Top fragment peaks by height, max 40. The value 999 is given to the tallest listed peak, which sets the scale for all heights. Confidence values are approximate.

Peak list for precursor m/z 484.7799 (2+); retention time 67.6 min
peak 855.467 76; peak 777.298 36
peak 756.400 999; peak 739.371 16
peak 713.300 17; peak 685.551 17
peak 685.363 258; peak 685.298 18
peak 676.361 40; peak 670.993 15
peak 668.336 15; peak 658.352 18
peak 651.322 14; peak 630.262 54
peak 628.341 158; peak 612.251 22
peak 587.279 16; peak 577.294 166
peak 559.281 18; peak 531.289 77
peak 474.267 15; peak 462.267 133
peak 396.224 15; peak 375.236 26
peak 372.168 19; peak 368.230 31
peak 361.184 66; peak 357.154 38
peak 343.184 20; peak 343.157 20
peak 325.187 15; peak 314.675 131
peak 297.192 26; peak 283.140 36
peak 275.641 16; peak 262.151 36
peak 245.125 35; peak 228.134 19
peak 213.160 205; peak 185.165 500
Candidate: LVAGPGIGER
Conf.: high, 99%
Mods: none; Calculated monoisotopic mass: 967.5451 Da; Precursor mass error: +0.2 ppm; Share of listed intensity explained: 76%; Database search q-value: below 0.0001; From protein: UvrABC system protein A (uvrA1, Q8KBU3); Location: 209-218; Protein's organism: Chlorobaculum tepidum
Identified fragments: a2 = 185.165; b2 = 213.160; VAG internal = 228.134; AGPG internal = 283.140; y6^2 = 314.675; VAGP internal = 325.187; y7^2 = 343.184; y3 = 361.184; y4 = 474.267; y5 = 531.289; y6 = 628.341; y7-NH3 = 668.336; y7 = 685.363; y8-NH3 = 739.371; y8 = 756.400; y9 = 855.467
Probable co-eluting peptide: FSHGGSGM[Oxidation]VDSISR, charge 3, m/z 484.89; its peaks: y2 = 262.151; b3 = 372.168; y3 = 375.236; y4 = 462.267; y5 = 577.294; b7 = 630.262; y6 = 676.361; b8 = 777.298

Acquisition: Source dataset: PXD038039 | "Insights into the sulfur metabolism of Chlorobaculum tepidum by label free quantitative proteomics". The sample under study is from Chlorobaculum tepidum TLS. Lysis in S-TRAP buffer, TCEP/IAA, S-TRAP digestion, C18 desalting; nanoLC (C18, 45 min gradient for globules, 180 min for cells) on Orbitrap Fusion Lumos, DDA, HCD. Sample details: material: whole cell lysate; time: 40 hours post incubation. Protease for the digest: trypsin. Fragmentation technique: HCD.